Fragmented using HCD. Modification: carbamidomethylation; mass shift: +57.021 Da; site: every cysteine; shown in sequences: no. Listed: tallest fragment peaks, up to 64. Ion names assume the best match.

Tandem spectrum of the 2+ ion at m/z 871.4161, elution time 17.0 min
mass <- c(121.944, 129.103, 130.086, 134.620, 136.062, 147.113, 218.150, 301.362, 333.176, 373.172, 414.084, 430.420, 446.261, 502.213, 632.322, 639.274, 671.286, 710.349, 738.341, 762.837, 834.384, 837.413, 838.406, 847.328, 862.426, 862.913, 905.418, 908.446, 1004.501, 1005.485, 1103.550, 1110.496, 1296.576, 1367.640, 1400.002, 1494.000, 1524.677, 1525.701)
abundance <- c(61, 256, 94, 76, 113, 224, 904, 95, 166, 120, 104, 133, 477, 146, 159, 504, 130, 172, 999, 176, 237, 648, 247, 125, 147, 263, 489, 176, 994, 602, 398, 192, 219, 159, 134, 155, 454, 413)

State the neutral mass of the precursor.
Multiplying (m/z − 1.00728) by 2 gives a neutral mass of 1740.818 Da.

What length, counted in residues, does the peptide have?
16 residues long.

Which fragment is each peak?
147.113 -> y1, 218.150 -> y2, 333.176 -> y3, 446.261 -> y4, 632.322 -> y6, 834.384 -> y8, 905.418 -> y9, 1004.501 -> y10, 1103.550 -> y11, 373.172 -> b3, 502.213 -> b4, 639.274 -> b5, 738.341 -> b6, 837.413 -> b7, 908.446 -> b8, 1110.496 -> b10, 1296.576 -> b12, 1524.677 -> b14, 762.837 -> b14++, 129.103 -> y1-H2O, 130.086 -> y1-NH3, 710.349 -> a6

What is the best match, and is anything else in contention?
KEDEHVVASDADLDAK - confident

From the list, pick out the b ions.
b3, b4, b5, b6, b7, b8, b10, b12 and b14.